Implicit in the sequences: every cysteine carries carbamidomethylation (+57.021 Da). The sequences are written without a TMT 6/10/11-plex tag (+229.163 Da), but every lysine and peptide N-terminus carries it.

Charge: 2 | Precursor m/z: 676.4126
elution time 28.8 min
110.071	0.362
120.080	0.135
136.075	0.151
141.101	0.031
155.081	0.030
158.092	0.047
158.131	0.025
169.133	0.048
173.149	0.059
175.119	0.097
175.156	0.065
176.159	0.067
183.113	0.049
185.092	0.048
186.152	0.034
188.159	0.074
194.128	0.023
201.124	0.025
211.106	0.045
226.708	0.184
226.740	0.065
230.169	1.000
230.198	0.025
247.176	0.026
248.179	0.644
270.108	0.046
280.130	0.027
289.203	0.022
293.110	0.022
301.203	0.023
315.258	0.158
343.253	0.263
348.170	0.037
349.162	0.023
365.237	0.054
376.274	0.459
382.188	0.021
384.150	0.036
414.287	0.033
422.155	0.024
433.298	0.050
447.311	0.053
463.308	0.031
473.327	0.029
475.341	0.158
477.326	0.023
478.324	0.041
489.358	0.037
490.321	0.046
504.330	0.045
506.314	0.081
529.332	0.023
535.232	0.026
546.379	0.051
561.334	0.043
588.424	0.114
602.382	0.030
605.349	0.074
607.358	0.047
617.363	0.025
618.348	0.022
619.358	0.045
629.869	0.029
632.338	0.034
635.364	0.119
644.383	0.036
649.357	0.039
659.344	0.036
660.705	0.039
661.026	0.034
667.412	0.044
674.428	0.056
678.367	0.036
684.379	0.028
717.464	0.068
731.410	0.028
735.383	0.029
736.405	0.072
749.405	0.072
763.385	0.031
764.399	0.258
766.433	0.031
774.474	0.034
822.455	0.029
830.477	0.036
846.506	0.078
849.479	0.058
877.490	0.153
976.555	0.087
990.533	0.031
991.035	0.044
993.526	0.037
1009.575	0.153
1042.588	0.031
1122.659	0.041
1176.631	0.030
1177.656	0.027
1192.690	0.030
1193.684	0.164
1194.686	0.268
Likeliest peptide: LYEEIVK
Confidence in the match: 0.65
Other candidates: LYEELVK (prob. 0.35)
Annotated peaks (first sequence): 136.075: imm(Y), 230.169: cleaved tag, 315.258: a1, 343.253: b1, 376.274: y1, 422.155: int YEE, 475.341: y2, 478.324: a2, 506.314: b2, 535.232: int YEEI, 588.424: y3, 607.358: a3, 635.364: b3, 667.412: parent-H2O^2, 717.464: y4, 736.405: a4, 764.399: b4, 846.506: y5, 849.479: a5, 877.490: b5, 976.555: b6, 1009.575: y6

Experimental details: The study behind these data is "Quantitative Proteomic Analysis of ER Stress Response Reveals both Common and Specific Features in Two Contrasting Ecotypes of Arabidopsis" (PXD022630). The sample analysed here came from Arabidopsis thaliana. Sample details: material: whole seedlings. Digestion: trypsin. Instrument = Q Exactive; fragmentation = HCD.